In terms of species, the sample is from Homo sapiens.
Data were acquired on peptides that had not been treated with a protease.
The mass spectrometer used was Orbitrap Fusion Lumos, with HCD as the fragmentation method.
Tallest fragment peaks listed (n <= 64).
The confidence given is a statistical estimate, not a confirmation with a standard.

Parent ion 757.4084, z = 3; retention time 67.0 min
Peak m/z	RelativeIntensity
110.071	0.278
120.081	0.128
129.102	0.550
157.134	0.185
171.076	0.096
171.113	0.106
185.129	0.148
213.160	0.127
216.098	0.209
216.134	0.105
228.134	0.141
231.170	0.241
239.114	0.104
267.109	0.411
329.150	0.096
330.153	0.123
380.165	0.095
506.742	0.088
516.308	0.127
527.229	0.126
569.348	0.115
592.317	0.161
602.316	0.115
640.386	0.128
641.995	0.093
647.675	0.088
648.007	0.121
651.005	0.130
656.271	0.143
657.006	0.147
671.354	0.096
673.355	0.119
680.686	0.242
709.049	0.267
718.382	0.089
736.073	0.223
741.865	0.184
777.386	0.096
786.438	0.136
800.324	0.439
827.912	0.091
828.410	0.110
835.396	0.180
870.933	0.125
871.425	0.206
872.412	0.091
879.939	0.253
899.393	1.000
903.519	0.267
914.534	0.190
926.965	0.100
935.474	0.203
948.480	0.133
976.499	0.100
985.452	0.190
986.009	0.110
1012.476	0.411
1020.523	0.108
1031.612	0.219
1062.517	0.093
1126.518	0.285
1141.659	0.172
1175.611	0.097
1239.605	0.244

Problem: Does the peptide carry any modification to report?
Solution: Yes, it has oxidation on M3.

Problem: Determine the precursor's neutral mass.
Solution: Using (m/z − 1.00728) × 3, the mass is 2269.203 Da.

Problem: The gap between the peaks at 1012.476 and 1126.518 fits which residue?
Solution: For a gap of 114.042, the match is asparagine (N), with residue mass 114.043.

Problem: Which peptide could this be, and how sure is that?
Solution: HEM(ox)IESGVINLKDATSKVALV
Chance of being right: 99%

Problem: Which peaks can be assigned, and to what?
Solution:
y2: 231.17
y9: 903.52
y10: 1031.61
y10++: 516.31
b2: 267.11
b4: 527.23
b5: 656.27
b7: 800.32
b8: 899.39
b9: 1012.48
b9++: 506.74
b10: 1126.52
b11: 1239.61
b13++: 741.87
b14++: 777.39
b15++: 827.91
b16++: 871.43
b17++: 935.47
b19++: 1020.52
y2-H2O: 213.16
b8-CH4SO: 835.40
b9-CH4SO: 948.48
b10-CH4SO: 1062.52
b11-CH4SO: 1175.61
b17-NH3++: 926.97
b18-NH3++: 976.50
a2: 239.11
parent-CH4SO+++: 736.07
int(AL-CO): 157.13
int(VA): 171.11
int(AL): 185.13
int(SK): 216.13
int(IN): 228.13
imm H: 110.07
b15++ isotope: 828.41

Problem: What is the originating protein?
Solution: ATP synthase F(1) complex subunit beta, mitochondrial (ATP5F1B, P06576), residues 248 to 268.

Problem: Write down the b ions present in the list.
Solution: b2, b4, b5, b7, b8, b9, b10, b11, b13, b14, b15, b16, b17 and b19.

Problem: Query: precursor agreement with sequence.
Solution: Theoretical m/z 757.4069; mass error +2.0 ppm.